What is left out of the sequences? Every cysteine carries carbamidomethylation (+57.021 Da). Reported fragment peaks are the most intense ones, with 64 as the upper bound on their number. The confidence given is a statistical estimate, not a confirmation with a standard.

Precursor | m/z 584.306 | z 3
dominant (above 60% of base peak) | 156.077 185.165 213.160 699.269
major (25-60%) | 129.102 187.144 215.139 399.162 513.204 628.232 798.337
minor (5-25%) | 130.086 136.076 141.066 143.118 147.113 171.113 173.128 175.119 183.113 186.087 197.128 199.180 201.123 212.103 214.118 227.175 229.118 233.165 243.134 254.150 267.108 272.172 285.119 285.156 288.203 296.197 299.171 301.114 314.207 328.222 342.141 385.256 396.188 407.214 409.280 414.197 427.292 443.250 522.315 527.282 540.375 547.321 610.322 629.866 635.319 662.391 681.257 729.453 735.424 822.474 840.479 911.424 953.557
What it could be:
1. IVTLLDGQIVADNGGEH (confidence 99%)
Molecular formula: C75H123N21O27
Calculated mass: 1749.8897 Da
Assignments:
y(1): 156.077
y(2): 285.119
y(3): 342.141
y(4): 399.162
y(5): 513.204
y(6): 628.232
y(7): 699.269
y(8): 798.337
y(9): 911.424
b(2): 213.160
b(3): 314.207
b(4): 427.292
b(5): 540.375
b(8): 840.479
b(9): 953.557
y(2)-H2O: 267.108
y(7)-H2O: 681.257
b(3)-H2O: 296.197
b(4)-H2O: 409.280
b(8)-H2O: 822.474
a(2): 185.165
internal VA-CO: 143.118
internal VA: 171.113
internal VT-CO: 173.128
internal VT-H2O: 183.113
internal GQ: 186.087
internal TL-CO: 187.144
internal TL-H2O: 197.128
internal LL-CO: 199.180
internal VT: 201.123
internal TL: 215.139
internal LL: 227.175
internal LD: 229.118
internal GQI: 299.171
internal DGQ: 301.114
internal TLL: 328.222
internal LDGQ: 414.197
internal TLLD: 443.250

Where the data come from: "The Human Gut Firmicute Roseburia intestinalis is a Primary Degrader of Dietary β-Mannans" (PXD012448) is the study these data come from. The sample was obtained from Roseburia intestinalis L1-82. The study asks how the gut Firmicute Roseburia intestinalis degrades dietary β-mannans. Cultures grown on YCFA with glucose or acetylated galactoglucomannan (AcGGM) as sole carbon source were compared by label-free proteomics of gel-fractionated proteins. Recorded for this sample: strain: L1-82; genome: PRJNA30005; medium: YCFA with 0.5% acetylated galactoglucomannan; time: mid-exponential phase. Enzymatic digestion was performed using trypsin. How were the spectra acquired? On Q Exactive, using HCD.